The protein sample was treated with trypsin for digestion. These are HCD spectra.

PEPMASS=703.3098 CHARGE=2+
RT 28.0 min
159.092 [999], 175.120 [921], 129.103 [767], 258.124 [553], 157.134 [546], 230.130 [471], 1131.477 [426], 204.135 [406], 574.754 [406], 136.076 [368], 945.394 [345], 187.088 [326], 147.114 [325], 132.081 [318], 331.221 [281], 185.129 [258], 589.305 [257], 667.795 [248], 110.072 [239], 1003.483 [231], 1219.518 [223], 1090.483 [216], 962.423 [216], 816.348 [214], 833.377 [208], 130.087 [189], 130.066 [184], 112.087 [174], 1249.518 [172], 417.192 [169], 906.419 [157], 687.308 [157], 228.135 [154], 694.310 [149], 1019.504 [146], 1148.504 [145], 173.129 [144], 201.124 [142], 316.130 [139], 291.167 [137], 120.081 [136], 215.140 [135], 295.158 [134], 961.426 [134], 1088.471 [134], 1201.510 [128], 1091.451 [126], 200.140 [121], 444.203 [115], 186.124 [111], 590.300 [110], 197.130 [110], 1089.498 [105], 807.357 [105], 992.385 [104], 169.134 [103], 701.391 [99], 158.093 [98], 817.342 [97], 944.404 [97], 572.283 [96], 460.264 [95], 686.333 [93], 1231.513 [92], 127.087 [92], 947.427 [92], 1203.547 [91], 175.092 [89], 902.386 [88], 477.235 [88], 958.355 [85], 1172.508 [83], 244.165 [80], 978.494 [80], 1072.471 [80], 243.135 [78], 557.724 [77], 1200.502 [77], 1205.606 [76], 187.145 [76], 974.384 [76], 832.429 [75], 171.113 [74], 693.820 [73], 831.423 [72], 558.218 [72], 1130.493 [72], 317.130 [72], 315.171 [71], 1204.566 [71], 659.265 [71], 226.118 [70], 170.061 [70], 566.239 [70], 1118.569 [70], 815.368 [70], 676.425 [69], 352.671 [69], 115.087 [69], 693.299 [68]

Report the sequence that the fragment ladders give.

The neutral mass is 1404.605 Da for the 2+ precursor at m/z 703.3098.

y series, read from the C-terminus, beginning at water plus a proton (19.018):
y1 175.120: +156.102 = R
y2 331.221: +156.101 = R
y3 460.264: +129.043 = E
y4 589.305: +129.041 = E
y6 833.377: +244.072 = a mass that would fit D + E, or M(+15.99) + P
y7 962.423: +129.046 = E
y8 1148.504: +186.081 = W
The gap from the last y ion to the whole peptide (MH+) is 257.11, which corresponds to a mass that would fit A + W, or E + Q

b ions: N-terminus first, starting mass one proton (1.007):
b2 258.124: +257.117 = a mass that would fit A + W, or E + Q
b3 444.203: +186.079 = W
b? 1231.513: +787.310 = an unread stretch
Whole peptide (MH+, less water) minus the last b ion: 156.09 = R

So far the sequence reads <gap 257.117>WE<gap 244.072>EERR, with masses in place of the unread parts.

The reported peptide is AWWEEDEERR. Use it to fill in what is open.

257.117 Da is AW, whose residues add up to 257.116.
244.072 Da is ED, whose residues add up to 244.070.
Whole peptide: calculated 1404.606 Da, measured 1404.605.

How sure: 99%
Fragment ions: 159.09 = immonium W, 175.12 = y1, 258.12 = b2, 230.13 = a2, 1131.48 = y8-NH3, 574.75 = y8^2, 945.39 = y7-NH3, 331.22 = y2, 589.31 = y4, 667.80 = y9^2, 962.42 = y7, 816.35 = y6-NH3, 833.38 = y6, 112.09 = immonium R-NH3, 417.19 = y6^2, 687.31 = y5-NH3, 694.31 = precursor-H2O^2, 1148.50 = y8, 316.13 = int. WE, 444.20 = b3, 158.09 = y1-NH3, 944.40 = y7-H2O, 572.28 = y4-NH3, 460.26 = y3, 1231.51 = b9, 1130.49 = y8-H2O, 566.24 = y8-NH3^2, 815.37 = y6-H2O, 352.67 = y5^2